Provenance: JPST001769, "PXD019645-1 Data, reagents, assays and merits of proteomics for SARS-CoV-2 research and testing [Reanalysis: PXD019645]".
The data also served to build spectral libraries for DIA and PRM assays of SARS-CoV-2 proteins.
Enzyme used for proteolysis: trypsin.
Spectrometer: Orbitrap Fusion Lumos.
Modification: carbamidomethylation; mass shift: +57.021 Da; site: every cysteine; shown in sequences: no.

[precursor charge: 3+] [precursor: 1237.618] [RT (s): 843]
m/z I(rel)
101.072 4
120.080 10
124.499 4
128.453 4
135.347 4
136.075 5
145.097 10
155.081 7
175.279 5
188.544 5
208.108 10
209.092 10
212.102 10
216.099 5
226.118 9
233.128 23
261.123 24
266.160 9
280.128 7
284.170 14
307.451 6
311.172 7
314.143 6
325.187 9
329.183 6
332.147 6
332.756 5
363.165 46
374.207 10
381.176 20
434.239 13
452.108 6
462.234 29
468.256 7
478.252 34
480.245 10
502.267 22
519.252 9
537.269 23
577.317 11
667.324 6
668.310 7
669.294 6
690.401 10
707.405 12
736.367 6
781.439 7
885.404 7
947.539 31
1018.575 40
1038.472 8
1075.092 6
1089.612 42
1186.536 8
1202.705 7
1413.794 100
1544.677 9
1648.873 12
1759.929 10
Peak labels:
- 284.170: y2 +HK
- 478.252: y4 +GH
- 577.317: y5 +V
- 690.401: y6 +L
- 947.539: y9 +GSL
- 1018.575: y10 +A
- 1089.612: y11 +A
- 1202.705: y12 +L
- 1413.794: y14 +PN
- 707.405: y14++
- 1075.092: y20++
- 226.118: b2 +QP
- 885.404: b9
- 266.160: y2-H2O
- 208.108: b2-H2O
- 209.092: b2-NH3
- 280.128: b3-NH3
- 381.176: b4-NH3
- 480.245: b5-NH3
- 537.269: b6-NH3
- 667.324: b7-H2O
- 668.310: b7-NH3
- 1038.472: b11-H2O
- 1544.677: b16-H2O
- 101.072: a1
- 212.102: int(PN)
- 216.099: int(SQ)
- 233.128: int(PY-CO)
- 261.123: int(PY)
- 311.172: int(LQS-H2O)
- 325.187: int(PNL)
- 329.183: int(LQS)
- 332.147: int(GHH)
- 363.165: int(QSF)
- 374.207: int(PYL)
- 502.267: int(QPYL)
- 736.367: int(PYLQSF)
- 120.080: immonium F
- 136.075: immonium Y
Potential peptides:
- QPATVGMAEGNFSGSQPYLQSFPNLAAGSLLVGHHK (very likely, 90%)
Mods: none
Formula: C165H252N46O50S
Intensity explained: 79%
Bond coverage: 12 of 35
Measured neutral mass: 3709.832 Da